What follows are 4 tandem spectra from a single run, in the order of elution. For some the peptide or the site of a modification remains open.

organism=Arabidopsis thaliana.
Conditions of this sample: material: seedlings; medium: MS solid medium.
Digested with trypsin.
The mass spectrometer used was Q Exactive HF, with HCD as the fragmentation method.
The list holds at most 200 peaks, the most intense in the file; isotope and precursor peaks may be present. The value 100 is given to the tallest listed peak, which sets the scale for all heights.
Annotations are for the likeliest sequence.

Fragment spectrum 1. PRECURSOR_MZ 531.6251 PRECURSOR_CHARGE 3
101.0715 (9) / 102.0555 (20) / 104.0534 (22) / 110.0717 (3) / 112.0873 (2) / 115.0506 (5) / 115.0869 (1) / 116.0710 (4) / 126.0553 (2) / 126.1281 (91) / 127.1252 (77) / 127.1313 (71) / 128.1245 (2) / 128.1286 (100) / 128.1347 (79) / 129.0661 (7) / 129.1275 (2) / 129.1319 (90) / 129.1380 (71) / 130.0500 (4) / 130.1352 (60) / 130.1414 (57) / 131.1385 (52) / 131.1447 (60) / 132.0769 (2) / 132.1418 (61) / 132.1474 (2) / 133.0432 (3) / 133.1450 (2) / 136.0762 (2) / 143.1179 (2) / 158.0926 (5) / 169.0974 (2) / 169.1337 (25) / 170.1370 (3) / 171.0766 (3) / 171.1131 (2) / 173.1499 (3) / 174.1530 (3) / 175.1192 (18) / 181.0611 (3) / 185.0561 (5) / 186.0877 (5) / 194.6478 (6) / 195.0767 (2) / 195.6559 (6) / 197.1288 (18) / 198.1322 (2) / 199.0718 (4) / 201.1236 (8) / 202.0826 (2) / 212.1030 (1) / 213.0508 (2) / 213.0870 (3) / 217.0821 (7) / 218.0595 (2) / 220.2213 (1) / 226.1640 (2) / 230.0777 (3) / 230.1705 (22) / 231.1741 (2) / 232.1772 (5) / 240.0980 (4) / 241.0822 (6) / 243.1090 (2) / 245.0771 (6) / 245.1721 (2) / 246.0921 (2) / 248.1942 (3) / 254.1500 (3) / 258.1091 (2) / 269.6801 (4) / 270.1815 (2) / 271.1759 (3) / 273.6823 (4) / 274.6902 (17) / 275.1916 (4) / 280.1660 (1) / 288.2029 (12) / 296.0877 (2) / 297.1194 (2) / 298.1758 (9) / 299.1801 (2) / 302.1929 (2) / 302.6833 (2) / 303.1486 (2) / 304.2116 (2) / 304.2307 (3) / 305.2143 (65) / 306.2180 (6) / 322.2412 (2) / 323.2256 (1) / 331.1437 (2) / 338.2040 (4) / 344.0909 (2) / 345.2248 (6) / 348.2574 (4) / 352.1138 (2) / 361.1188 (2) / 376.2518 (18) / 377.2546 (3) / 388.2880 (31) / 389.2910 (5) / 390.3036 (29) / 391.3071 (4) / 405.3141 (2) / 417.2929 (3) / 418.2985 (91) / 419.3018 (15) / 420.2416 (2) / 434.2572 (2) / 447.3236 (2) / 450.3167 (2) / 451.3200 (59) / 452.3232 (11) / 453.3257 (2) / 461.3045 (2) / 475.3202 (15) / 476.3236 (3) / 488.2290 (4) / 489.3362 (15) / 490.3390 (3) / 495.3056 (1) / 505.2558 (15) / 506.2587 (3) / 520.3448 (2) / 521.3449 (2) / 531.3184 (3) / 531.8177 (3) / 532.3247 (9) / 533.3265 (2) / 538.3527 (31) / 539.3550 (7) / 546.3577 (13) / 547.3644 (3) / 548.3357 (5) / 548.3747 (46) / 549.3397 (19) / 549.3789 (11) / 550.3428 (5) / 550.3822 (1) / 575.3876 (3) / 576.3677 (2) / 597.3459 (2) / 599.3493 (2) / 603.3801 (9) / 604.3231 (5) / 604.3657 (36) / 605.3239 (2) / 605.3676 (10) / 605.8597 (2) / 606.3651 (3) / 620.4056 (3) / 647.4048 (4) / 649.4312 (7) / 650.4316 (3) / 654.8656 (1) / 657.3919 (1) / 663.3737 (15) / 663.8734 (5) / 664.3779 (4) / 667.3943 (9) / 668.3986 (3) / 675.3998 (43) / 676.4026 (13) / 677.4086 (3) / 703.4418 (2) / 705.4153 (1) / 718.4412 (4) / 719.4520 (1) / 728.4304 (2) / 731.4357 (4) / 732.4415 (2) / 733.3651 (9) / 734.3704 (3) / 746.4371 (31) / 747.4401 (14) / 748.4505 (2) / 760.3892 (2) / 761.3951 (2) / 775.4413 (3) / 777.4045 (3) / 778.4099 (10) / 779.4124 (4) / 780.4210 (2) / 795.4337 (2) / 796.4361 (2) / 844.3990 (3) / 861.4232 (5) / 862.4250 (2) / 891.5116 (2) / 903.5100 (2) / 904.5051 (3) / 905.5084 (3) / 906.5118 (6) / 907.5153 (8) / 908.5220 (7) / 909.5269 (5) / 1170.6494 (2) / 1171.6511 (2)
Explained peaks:
imm. Q 101.0715
imm. E 102.0555
imm. R-NH3 112.0873
reporter ion 126.1281
reporter ion 127.1252
reporter ion 127.1313
reporter ion 128.1245
reporter ion 128.1286
reporter ion 128.1347
reporter ion 129.1275
reporter ion 129.1319
reporter ion 129.1380
reporter ion 130.1352
reporter ion 130.1414
reporter ion 131.1385
reporter ion 131.1447
reporter ion 132.1418
reporter ion 132.1474
imm. C(cam) 133.0432
reporter ion 133.1450
y1-NH3 158.0926
y1 175.1192
AGG internal 186.0877
GGQ internal 243.1090
y2-NH3 271.1759
y2 288.2029
intact tag 305.2143
intact tag isotope 306.2180
C(cam)GI internal 331.1437
y3 345.2248
a1 390.3036
a1 isotope 391.3071
b1 418.2985
b1 isotope 419.3018
y4-NH3 488.2290
b2 489.3362
b2 isotope 490.3390
y4 505.2558
y4 isotope 506.2587
b3 546.3577
b3 isotope 547.3644
a4 575.3876
b4 603.3801
y5 604.3231
y5 isotope 605.3239
a5 703.4418
b5 731.4357
b5 isotope 732.4415
y6 733.3651
y6 isotope 734.3704
parent++ 796.4361
y7-NH3 844.3990
y7 861.4232
y7 isotope 862.4250
Possible identities:
- (tmtpro)-IAGGQQEVC(cam)GIR as its M+1 isotope 0.99
Bonds covered: 11 of 11; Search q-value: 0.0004; Measured neutral mass: 1591.853 Da (M+1 peak); Residues whose order the peaks leave open: none

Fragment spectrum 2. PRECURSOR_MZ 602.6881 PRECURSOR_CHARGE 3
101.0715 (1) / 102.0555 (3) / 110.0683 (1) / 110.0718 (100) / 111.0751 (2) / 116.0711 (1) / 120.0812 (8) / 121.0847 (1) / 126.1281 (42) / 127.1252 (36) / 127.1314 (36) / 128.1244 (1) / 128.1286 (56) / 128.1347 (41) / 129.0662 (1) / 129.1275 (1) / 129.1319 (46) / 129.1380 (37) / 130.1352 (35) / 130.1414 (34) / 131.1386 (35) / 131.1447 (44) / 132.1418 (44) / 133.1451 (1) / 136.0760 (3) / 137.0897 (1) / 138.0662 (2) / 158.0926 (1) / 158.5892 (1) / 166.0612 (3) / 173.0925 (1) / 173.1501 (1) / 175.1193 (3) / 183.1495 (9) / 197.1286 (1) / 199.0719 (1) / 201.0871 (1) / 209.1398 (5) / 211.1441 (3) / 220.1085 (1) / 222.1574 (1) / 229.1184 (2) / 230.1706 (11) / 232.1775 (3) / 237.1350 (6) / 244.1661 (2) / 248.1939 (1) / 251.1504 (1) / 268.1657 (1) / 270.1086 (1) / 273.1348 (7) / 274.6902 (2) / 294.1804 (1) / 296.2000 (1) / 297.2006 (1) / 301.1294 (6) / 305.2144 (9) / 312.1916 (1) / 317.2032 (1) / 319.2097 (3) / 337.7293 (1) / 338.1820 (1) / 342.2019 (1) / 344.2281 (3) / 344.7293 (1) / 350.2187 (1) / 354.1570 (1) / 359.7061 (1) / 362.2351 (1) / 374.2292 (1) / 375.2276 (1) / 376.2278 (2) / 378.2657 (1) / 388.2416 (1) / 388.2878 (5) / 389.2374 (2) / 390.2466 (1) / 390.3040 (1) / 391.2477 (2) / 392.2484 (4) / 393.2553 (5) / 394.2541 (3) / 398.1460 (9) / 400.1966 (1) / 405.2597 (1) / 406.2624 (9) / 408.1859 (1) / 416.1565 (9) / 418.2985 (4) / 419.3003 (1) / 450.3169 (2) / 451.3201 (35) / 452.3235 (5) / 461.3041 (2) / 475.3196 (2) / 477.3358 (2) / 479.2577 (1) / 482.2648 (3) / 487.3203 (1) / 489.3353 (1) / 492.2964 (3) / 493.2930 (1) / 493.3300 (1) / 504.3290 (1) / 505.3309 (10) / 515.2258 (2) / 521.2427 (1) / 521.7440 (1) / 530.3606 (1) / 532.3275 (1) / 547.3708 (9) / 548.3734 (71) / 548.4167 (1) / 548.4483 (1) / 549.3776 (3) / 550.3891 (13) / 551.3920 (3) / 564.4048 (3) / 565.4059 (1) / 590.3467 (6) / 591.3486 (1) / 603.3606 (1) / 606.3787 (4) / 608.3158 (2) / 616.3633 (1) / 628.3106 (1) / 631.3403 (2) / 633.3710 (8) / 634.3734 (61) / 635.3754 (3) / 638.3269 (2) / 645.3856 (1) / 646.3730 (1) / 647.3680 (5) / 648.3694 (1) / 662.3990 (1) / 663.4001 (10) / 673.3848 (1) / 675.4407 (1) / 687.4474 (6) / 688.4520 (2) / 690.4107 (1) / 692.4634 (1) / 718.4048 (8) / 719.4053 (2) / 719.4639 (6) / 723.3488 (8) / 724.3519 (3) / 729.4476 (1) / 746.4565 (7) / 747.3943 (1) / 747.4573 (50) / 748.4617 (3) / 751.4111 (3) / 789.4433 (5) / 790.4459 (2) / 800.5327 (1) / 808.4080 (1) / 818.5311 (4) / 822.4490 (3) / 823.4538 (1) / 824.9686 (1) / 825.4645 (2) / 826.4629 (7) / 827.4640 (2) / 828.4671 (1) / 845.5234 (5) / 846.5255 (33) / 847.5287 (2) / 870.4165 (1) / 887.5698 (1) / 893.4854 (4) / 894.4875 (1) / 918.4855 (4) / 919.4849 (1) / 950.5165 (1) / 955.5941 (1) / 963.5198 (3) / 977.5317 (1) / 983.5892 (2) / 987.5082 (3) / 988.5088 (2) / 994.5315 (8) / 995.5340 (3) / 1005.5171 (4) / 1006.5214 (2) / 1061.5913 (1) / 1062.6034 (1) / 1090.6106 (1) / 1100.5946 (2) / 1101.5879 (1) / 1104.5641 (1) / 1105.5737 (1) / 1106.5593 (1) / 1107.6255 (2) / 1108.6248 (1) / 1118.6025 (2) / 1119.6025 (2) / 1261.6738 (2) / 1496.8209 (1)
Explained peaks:
imm. E 102.0555
imm. H 110.0718
imm. H isotope 111.0751
reporter ion 126.1281
reporter ion 127.1252
reporter ion 127.1314
reporter ion 128.1244
reporter ion 128.1286
reporter ion 128.1347
reporter ion 129.1275
reporter ion 129.1319
reporter ion 129.1380
reporter ion 130.1352
reporter ion 130.1414
reporter ion 131.1386
reporter ion 131.1447
reporter ion 132.1418
reporter ion 133.1451
intact tag 305.2144
SLH internal 338.1820
y3++ 344.2281
y3++ isotope 344.7293
LHV internal 350.2187
a1 390.3040
b1 418.2985
b1 isotope 419.3003
y1 451.3201
y1 isotope 452.3235
b2 475.3196
y2 550.3891
y2 isotope 551.3920
b3 590.3467
b3 isotope 591.3486
b4 647.3680
b4 isotope 648.3694
y3 687.4474
y3 isotope 688.4520
a5 690.4107
b5 718.4048
b5 isotope 719.4053
b6 789.4433
b6 isotope 790.4459
y4 800.5327
y5 887.5698
b7 918.4855
b7 isotope 919.4849
b8-H2O 987.5082
b8-H2O isotope 988.5088
b8 1005.5171
b8 isotope 1006.5214
a9 1090.6106
b9-H2O 1100.5946
b9 1118.6025
b9 isotope 1119.6025
Possible identities:
- (tmtpro)-LGDGAAESLHVK(tmtpro) as its M+1 isotope 0.99
Bonds covered: 11 of 11; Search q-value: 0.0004; Measured neutral mass: 1805.042 Da (M+1 peak); Residues whose order the peaks leave open: none

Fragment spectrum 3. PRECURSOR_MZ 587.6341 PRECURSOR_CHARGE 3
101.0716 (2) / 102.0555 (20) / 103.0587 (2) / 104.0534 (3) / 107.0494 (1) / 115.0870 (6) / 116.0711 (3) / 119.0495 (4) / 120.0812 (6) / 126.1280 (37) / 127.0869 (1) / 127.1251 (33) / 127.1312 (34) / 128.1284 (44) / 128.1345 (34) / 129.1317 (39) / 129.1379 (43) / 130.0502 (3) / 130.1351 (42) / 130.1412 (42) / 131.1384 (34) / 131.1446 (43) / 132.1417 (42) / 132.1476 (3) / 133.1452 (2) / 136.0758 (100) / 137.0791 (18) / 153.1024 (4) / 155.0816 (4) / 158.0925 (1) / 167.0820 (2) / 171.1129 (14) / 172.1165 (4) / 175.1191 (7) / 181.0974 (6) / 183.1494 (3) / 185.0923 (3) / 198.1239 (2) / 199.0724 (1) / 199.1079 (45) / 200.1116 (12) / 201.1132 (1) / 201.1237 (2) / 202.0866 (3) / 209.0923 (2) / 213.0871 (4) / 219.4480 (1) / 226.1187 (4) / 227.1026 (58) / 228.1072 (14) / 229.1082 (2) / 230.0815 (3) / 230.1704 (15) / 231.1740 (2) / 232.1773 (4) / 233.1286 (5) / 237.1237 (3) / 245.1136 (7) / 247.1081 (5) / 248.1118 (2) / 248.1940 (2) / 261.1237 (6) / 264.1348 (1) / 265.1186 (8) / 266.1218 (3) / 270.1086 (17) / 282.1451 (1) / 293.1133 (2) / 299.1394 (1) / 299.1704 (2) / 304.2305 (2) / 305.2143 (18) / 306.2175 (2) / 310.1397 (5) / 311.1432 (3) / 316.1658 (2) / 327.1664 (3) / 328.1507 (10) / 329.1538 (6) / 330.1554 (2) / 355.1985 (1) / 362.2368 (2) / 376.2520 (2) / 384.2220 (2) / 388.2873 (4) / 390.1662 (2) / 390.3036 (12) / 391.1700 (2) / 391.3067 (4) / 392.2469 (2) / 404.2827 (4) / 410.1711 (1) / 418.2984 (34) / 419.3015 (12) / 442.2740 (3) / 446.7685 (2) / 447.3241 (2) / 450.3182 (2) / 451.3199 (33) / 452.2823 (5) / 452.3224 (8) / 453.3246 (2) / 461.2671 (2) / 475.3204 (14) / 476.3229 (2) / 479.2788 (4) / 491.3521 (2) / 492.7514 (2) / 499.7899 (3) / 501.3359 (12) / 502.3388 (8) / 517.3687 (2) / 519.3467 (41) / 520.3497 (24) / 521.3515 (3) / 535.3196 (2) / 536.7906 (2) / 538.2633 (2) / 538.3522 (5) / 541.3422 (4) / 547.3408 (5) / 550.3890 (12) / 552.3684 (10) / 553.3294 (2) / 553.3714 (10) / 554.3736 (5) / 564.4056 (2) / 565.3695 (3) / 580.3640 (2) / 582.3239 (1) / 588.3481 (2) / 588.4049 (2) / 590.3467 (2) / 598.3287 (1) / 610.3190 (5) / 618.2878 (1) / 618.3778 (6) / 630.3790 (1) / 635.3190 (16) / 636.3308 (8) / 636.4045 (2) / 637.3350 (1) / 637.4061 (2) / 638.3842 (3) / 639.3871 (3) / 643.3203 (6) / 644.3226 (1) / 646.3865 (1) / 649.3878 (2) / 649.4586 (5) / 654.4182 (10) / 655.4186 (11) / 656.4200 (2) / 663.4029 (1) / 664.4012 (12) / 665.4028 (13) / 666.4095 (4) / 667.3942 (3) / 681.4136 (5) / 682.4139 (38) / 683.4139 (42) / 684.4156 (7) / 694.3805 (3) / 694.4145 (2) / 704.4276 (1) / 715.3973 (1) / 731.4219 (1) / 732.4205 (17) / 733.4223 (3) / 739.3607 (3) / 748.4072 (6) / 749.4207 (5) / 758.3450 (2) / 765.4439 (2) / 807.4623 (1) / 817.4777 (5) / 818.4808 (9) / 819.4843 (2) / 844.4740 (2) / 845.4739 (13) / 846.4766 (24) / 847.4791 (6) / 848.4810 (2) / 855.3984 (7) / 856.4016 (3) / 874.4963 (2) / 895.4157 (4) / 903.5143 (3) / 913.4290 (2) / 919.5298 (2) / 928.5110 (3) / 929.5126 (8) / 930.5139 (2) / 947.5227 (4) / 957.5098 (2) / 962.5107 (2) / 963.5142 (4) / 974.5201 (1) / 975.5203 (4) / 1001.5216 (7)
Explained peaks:
imm. E 102.0555
imm. E isotope 103.0587
imm. M 104.0534
imm. F 120.0812
reporter ion 126.1280
reporter ion 127.1251
reporter ion 127.1312
reporter ion 128.1284
reporter ion 128.1345
reporter ion 129.1317
reporter ion 129.1379
reporter ion 130.1351
reporter ion 130.1412
reporter ion 131.1384
reporter ion 131.1446
reporter ion 132.1417
reporter ion 132.1476
reporter ion 133.1452
y1-NH3 158.0925
y1 175.1191
y3++ 226.1187
y4-NH3++ 261.1237
intact tag 305.2143
intact tag isotope 306.2175
b1 392.2469
b2-H2O 461.2671
b2 479.2788
y4 538.2633
a3 582.3239
b3 610.3190
y5-NH3 618.2878
y5 635.3190
b4 739.3607
y6 748.4072
b6-H2O 895.4157
b6 913.4290
Possible identities:
- (tmtpro)-SSMESSVIPSFER as its M+1 isotope 0.80
Measured neutral mass: 1759.880 Da (M+1 peak)

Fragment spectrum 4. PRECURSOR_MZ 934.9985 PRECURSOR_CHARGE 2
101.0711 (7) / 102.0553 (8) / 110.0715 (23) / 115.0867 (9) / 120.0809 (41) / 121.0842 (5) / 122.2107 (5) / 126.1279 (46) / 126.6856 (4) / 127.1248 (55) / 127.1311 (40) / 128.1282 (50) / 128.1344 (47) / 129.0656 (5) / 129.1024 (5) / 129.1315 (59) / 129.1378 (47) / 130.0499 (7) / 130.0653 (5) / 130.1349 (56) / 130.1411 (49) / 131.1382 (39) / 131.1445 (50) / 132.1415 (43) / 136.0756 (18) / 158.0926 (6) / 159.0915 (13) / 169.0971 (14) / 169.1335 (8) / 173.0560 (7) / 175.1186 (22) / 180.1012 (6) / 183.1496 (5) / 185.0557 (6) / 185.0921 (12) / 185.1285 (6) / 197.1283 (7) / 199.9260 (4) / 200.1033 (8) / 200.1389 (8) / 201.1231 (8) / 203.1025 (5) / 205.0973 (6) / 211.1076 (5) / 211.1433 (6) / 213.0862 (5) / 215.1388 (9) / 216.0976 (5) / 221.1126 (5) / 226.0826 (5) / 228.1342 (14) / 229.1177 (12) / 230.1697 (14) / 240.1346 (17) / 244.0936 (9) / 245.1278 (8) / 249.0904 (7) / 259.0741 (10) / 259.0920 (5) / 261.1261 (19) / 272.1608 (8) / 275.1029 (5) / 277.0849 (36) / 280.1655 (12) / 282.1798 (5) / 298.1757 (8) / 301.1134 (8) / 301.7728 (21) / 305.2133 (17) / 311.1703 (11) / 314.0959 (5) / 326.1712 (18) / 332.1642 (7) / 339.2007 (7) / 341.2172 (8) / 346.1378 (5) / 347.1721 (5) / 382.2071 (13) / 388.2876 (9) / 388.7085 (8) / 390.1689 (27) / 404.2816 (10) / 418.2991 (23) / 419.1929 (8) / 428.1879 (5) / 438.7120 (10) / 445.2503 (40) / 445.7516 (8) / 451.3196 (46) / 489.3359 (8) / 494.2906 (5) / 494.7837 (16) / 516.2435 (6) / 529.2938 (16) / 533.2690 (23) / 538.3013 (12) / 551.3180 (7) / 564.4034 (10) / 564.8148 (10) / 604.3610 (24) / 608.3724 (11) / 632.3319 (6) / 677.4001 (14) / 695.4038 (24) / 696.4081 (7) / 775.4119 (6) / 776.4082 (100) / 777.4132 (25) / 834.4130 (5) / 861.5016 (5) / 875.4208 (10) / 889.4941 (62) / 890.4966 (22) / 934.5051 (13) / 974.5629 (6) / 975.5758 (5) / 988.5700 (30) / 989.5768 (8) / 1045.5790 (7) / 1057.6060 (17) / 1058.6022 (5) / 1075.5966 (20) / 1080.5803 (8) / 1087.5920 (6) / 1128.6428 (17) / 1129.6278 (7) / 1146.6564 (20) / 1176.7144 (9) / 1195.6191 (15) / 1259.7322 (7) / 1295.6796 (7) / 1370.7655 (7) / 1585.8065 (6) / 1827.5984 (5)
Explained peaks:
y1-H2O 102.0553
reporter ion 126.1279
reporter ion 127.1248
reporter ion 127.1311
reporter ion 128.1282
reporter ion 128.1344
reporter ion 129.1315
reporter ion 129.1378
reporter ion 130.1349
reporter ion 130.1411
reporter ion 131.1382
reporter ion 131.1445
reporter ion 132.1415
y2-H2O 203.1025
y2 221.1126
AN(deam)G internal 244.0936
SAI internal 272.1608
intact tag 305.2133
AIM(ox) internal 332.1642
IM(ox)E internal 390.1689
b1 418.2991
SAIM(ox) internal 419.1929
b2 489.3359
b3 604.3610
b5 776.4082
b5 isotope 777.4132
a6 861.5016
b6 889.4941
b6 isotope 890.4966
b7 988.5700
b7 isotope 989.5768
b8-H2O 1057.6060
b8-H2O isotope 1058.6022
b8 1075.5966
b9-H2O 1128.6428
b9-NH3 1129.6278
b10 1259.7322
Possible identities:
- (tmtpro)-LAN(deam)GDIVSAIM(ox)ELTT 0.99
Bonds covered: 9 of 14; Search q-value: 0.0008; Measured neutral mass: 1867.982 Da; Residues whose order the peaks leave open: G4-D5, A9-I10, M11-L13